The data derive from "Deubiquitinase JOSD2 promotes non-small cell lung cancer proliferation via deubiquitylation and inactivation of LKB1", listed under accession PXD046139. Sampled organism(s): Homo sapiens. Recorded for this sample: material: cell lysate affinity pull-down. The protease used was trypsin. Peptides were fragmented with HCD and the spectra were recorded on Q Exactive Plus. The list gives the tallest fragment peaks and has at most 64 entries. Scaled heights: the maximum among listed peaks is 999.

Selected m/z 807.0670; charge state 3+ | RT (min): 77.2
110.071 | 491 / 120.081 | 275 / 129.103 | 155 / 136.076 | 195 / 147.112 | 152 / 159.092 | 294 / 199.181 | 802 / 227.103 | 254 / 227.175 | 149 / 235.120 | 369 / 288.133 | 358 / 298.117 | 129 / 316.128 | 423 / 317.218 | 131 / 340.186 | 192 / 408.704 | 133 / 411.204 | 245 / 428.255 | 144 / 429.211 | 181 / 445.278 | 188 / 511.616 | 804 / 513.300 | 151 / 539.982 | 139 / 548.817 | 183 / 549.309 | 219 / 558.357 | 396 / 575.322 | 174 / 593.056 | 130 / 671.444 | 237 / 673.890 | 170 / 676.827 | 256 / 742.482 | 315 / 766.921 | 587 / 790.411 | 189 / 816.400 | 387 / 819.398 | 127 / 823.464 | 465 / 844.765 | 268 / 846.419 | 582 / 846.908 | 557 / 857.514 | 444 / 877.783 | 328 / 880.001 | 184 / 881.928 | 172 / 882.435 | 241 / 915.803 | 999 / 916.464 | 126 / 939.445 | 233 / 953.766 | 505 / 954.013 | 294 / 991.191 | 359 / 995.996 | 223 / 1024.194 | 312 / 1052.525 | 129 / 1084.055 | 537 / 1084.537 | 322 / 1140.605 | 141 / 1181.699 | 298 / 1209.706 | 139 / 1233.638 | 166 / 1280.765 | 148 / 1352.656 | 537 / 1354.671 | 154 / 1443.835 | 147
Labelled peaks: y1+ +K at 147.112 | y4+ +WLE at 575.322 | y6+ +ED at 819.398 | y11+ at 1352.656 | y11++ at 676.827 | y14++ +PEL at 846.419 | y15++ +A at 881.928 | y16++ +D at 939.445 | y17++ +L at 995.996 | y18++ +L at 1052.525 | b2+ +EW at 316.128 | b3+ +L at 429.211 | y1-H2O+ at 129.103 | b2-H2O+ at 298.117 | b3-H2O+ at 411.204 | a2+ at 288.133 | int. PEL at 340.186 | immonium H at 110.071 | immonium W at 159.092 | y15++ 13C at 882.435
Candidate: EWLLDAPELPEGHLEDWLEK
Reliability: 0.90
PTMs: none | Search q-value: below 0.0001 | Protein match: Zinc finger matrin-type protein 5 (ZMAT5, Q9UDW3) | Protein positions: 97-116 | Organism: Homo sapiens | Measured neutral mass: 2418.179 Da